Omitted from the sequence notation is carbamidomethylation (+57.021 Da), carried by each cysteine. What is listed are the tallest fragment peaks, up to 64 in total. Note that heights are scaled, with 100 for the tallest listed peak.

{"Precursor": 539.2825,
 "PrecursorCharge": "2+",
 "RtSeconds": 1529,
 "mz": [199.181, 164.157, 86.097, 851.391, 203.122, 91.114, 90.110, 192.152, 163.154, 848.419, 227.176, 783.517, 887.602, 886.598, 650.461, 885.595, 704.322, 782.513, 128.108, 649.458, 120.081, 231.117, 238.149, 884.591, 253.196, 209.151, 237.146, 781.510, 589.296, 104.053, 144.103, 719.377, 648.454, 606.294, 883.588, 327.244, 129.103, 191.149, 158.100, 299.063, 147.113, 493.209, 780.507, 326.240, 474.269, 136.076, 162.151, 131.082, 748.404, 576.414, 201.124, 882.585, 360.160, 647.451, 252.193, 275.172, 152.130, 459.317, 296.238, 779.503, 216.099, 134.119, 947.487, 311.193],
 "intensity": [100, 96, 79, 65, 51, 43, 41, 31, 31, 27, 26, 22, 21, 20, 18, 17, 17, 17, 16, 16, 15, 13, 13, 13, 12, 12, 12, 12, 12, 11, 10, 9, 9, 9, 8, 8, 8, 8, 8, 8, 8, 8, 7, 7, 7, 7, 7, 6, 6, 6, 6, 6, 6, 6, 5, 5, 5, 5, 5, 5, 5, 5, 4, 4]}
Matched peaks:
86.097  Imm-L/I
120.081  Imm-F
129.103  y1-H2O
147.113  y1
199.181  a2
227.176  b2
275.172  y2
474.269  y4
589.296  y5
704.322  y6
851.391  y7
Peptide call: LIFDDAQQK (99%)
PTMs: none
Formula: C48H76N12O16
Intensity explained: 31%
Cleavages seen: 6 of 8
Order taken from the database: A6-Q7

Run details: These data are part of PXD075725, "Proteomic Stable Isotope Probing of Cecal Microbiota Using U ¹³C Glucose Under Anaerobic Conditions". Recorded for this sample: organism: mouse cecal microbiota; treatment: 100% U-13C glucose labelling; medium: deoxygenated M9 medium with 0.3 g/L sodium thioglycolate; setting: anaerobic incubation. Enzyme: trypsin. Acquisition: HCD on Orbitrap Fusion Lumos.